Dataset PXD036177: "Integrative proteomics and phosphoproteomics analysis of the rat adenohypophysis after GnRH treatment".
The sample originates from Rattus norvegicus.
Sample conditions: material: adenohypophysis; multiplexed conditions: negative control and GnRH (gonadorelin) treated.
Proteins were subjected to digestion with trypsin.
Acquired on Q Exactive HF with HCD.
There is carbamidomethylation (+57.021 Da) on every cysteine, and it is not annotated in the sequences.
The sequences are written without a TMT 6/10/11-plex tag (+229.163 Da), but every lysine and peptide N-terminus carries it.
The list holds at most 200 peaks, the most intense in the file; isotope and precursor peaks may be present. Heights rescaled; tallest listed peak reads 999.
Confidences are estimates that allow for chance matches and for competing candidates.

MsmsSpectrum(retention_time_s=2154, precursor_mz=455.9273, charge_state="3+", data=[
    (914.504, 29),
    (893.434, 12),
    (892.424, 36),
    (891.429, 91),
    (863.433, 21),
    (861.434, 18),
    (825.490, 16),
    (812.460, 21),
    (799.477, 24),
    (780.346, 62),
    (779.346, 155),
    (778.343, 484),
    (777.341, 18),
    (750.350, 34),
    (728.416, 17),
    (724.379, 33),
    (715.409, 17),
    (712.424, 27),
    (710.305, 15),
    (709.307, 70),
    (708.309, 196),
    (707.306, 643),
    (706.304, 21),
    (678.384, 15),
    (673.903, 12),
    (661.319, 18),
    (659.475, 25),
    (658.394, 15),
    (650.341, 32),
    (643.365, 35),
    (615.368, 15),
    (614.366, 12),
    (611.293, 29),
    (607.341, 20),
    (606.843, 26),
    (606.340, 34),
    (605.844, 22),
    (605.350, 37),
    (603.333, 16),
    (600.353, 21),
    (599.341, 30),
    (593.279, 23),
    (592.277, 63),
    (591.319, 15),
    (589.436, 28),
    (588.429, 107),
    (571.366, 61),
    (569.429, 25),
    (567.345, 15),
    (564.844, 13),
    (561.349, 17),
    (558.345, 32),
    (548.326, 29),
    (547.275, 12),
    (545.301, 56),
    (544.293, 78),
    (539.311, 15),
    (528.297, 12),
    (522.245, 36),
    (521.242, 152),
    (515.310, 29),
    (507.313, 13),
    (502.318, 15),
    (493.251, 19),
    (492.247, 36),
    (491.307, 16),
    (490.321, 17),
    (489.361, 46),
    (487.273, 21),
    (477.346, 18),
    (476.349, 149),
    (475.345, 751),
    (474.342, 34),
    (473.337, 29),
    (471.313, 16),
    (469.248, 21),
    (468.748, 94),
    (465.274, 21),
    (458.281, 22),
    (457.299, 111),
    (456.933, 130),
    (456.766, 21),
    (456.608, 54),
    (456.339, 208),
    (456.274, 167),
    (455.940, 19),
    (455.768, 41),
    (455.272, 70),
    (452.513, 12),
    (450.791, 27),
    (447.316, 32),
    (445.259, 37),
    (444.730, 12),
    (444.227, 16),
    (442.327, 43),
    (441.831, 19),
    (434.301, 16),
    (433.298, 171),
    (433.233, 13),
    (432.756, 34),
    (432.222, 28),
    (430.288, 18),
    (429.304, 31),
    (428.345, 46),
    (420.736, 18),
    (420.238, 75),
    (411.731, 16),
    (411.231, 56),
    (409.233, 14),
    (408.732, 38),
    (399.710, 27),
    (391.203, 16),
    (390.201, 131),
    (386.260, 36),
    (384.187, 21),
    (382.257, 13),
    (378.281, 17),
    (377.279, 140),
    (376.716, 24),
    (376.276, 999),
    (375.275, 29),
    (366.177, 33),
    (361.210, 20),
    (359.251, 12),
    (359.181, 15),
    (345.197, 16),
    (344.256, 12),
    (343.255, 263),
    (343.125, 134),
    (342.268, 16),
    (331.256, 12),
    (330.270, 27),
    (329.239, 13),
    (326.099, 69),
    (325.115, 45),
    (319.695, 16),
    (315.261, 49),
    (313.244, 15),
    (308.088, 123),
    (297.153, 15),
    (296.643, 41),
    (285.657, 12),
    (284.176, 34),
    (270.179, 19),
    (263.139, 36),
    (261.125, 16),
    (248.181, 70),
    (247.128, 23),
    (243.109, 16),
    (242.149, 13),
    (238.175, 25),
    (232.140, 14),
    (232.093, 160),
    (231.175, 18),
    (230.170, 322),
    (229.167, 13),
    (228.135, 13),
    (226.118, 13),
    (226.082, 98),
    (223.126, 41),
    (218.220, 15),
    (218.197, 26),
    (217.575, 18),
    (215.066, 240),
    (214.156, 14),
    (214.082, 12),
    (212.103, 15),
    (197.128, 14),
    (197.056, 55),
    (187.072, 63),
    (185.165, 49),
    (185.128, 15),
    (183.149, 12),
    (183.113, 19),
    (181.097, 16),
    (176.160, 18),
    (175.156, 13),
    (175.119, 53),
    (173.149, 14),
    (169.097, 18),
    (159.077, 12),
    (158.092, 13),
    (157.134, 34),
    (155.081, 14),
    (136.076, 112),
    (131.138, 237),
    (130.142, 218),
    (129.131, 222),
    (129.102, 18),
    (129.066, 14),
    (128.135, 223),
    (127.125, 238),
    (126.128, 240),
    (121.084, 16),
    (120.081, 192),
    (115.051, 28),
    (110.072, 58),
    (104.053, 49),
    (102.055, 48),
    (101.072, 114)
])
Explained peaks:
y1: 376.276
y2: 475.345
y2^2+: 238.175
y3: 588.429
b1: 390.201
b2: 521.242
b3: 592.277
b4: 707.306
b5: 778.343
b6: 891.429
y1-NH3: 359.251
a5: 750.350
a6: 863.433
internal AL-CO: 157.134
internal AD-CO: 159.077
internal AL: 185.128
internal AD: 187.072
imm M: 104.053
tag ion: 230.170
reporter ion: 126.128
reporter ion: 127.125
reporter ion: 128.135
reporter ion: 129.131
reporter ion: 130.142
reporter ion: 131.138
tag ion isotope: 231.175
y1 isotope: 377.279
y1 2nd isotope: 378.281
b1 isotope: 391.203
y2 isotope: 476.349
b2 isotope: 522.245
y3 isotope: 589.436
b3 isotope: 593.279
b4 isotope: 708.309
b4 2nd isotope: 709.307
b4 3rd isotope: 710.305
b5 isotope: 779.346
b5 2nd isotope: 780.346
Suggested sequence: CMADALVK (high)
Mods: only the fixed ones; Theoretical neutral mass: 1364.7562 Da; Mass error: +2.8 ppm; Cleavages seen: 7 of 7; Source protein: MICOS complex subunit Mic10 (Micos10, B2RYW8); Protein positions: 13-20; Measured neutral mass: 1364.760 Da; Stretches of unproven order: none